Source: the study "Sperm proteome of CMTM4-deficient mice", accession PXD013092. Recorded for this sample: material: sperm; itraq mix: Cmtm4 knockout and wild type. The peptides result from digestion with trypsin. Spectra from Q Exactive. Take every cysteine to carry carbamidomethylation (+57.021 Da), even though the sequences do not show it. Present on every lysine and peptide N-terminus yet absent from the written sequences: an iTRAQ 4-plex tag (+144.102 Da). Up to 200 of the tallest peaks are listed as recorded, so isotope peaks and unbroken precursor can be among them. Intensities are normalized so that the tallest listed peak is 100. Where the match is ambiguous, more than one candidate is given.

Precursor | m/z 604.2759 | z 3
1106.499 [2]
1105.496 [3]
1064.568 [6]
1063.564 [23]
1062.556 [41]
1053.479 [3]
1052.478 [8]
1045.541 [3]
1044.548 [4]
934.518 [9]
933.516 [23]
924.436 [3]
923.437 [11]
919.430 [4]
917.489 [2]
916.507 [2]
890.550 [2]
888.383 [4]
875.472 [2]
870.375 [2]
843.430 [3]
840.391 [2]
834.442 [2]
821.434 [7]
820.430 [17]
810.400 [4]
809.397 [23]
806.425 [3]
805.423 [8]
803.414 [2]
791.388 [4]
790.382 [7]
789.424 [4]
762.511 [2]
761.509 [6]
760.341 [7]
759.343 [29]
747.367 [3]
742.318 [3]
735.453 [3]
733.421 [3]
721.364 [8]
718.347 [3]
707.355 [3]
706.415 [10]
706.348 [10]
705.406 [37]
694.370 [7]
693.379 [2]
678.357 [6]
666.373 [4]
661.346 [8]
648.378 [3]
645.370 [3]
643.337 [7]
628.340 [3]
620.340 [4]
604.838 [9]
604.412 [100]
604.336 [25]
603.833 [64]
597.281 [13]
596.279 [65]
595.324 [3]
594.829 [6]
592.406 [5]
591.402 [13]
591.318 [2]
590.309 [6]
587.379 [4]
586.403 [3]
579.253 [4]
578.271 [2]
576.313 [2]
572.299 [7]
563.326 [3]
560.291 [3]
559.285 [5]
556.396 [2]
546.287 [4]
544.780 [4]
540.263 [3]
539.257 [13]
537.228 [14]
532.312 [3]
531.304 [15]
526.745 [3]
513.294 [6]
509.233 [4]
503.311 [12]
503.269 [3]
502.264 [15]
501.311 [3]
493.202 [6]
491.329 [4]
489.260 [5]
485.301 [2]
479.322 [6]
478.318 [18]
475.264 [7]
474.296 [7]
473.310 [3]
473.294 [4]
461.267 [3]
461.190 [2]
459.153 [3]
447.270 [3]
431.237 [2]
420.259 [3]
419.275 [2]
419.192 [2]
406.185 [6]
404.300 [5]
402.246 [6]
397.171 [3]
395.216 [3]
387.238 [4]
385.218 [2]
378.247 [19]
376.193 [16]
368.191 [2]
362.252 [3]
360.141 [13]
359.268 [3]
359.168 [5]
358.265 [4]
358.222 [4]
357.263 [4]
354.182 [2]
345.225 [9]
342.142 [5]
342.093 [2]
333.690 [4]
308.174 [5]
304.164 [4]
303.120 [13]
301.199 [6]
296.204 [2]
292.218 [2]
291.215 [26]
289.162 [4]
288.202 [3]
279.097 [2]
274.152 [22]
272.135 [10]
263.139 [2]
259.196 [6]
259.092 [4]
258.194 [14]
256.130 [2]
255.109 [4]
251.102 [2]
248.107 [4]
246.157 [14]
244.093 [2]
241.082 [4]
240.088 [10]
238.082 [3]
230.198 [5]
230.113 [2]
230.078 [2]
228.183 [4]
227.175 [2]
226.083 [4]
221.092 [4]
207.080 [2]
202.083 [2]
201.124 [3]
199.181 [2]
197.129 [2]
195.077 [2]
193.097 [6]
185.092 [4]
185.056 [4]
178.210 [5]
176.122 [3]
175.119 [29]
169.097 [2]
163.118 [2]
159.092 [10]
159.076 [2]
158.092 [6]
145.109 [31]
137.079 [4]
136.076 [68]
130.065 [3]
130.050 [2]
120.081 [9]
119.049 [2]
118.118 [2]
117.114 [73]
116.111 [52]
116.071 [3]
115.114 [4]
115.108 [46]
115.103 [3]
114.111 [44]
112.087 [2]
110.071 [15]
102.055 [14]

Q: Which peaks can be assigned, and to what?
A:
175.119	y1
289.162	y2
376.193	y3
539.257	y4
596.279	y5
759.343	y6
888.383	y7
258.194	b1
345.225	b2
531.304	b3
694.370	b4
809.397	b5
923.437	b6
1052.478	b7
158.092	y1-NH3
272.135	y2-NH3
359.168	y3-NH3
578.271	y5-H2O
579.253	y5-NH3
742.318	y6-NH3
870.375	y7-H2O
493.202	y8-NH3^2+
513.294	b3-H2O
230.198	a1
503.311	a3
666.373	a4
102.055	immonium E
112.087	immonium R-NH3
136.076	immonium Y
159.092	immonium W
145.109	intact tag
114.111	tag reporter
115.103	tag reporter
115.108	tag reporter
115.114	tag reporter
116.111	tag reporter
117.114	tag reporter
118.118	tag reporter isotope
137.079	immonium Y isotope
176.122	y1 isotope
259.196	b1 isotope
532.312	b3 isotope
540.263	y4 isotope
597.281	y5 isotope
760.341	y6 isotope
810.400	b5 isotope
924.436	b6 isotope
1053.479	b7 isotope

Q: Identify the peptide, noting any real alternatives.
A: ISWYDNEYGYSNR [0.99]

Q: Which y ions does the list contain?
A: y1, y2, y3, y4, y5, y6 and y7.

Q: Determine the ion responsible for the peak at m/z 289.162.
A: m/z 289.162 is labelled y2, which refers to the last 2 residues (NR), charge 1+.

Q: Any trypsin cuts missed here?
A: Count: 0.

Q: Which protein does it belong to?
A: Glyceraldehyde-3-phosphate dehydrogenase (Gapdh, P16858), residues 309 to 321 (other genes whose proteins hold it: 3).